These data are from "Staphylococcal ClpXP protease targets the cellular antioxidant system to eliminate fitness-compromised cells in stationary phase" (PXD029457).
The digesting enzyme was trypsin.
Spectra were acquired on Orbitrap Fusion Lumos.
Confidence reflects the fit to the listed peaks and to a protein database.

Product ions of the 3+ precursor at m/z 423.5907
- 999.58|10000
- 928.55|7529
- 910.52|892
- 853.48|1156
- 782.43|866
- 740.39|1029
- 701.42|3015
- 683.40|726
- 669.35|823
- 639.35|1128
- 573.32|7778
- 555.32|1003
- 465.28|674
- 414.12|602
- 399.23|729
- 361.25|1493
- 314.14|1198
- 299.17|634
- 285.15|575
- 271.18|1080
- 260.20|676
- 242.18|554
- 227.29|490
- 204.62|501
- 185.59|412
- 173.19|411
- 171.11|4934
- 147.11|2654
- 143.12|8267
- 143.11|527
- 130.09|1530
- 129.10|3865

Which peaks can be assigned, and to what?
147.11 -> y1; 260.20 -> y2; 361.25 -> y3; 573.32 -> y5; 701.42 -> y6; 928.55 -> y9; 999.58 -> y10; 171.11 -> b2; 129.10 -> y1-H2O; 130.09 -> y1-NH3; 555.32 -> y5-H2O; 683.40 -> y6-H2O; 143.12 -> a2; 242.18 -> a3; 285.15 -> internal VAGG; 299.17 -> internal AVAG; 314.14 -> internal PDT

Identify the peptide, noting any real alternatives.
VAVAGGIKPDTIK, secure

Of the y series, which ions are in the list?
y1, y2, y3, y5, y6, y9 and y10.

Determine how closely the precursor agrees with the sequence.
From the calculated m/z, 423.5906, an error of +0.2 ppm follows.

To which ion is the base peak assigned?
Peak at m/z 999.58, assigned y10: the last 10 residues (AGGIKPDTIK), charge 1+.